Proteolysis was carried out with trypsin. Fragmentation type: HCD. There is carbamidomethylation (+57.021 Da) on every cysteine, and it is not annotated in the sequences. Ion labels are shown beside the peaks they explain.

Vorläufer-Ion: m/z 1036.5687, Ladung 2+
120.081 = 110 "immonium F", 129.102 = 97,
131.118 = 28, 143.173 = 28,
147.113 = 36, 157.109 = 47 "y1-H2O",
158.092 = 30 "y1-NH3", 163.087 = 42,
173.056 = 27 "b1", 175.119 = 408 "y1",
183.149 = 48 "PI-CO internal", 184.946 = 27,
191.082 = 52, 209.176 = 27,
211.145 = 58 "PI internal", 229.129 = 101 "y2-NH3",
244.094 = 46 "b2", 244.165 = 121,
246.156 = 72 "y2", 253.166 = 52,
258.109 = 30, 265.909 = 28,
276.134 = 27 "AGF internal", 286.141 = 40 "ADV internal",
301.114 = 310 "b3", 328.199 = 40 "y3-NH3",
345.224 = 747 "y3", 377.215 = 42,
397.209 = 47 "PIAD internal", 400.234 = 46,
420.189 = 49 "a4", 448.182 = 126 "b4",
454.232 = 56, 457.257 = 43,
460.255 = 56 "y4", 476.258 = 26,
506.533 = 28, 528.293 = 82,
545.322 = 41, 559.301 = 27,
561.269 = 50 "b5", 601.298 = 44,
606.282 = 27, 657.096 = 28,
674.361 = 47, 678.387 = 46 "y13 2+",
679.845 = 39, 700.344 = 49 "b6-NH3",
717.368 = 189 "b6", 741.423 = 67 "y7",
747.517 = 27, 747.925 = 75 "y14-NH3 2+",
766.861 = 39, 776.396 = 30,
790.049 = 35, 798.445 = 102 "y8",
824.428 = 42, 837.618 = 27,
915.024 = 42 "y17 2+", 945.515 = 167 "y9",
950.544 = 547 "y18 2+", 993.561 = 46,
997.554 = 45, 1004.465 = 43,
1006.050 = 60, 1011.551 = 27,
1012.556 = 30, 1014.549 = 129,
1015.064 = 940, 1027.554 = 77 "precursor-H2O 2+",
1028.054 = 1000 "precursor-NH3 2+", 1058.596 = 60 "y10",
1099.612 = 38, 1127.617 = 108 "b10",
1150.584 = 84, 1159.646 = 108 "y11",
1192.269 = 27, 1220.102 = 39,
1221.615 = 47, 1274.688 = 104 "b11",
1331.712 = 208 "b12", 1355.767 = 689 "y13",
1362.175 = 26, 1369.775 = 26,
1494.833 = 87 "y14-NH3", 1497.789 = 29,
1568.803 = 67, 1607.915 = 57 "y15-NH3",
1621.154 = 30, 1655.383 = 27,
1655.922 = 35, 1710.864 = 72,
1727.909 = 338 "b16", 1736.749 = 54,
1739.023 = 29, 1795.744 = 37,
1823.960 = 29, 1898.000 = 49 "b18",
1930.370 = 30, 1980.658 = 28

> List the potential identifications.
1. [+43.0058]-EAGFLRPVTIFGPIADVAR - 0.99

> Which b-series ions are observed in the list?
b1, b2, b3, b4, b5, b6, b10, b11, b12, b16 and b18.

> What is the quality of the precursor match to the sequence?
The computed m/z is 1036.5680; the error is therefore +0.7 ppm.

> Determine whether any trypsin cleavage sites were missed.
Missed cleavages: none.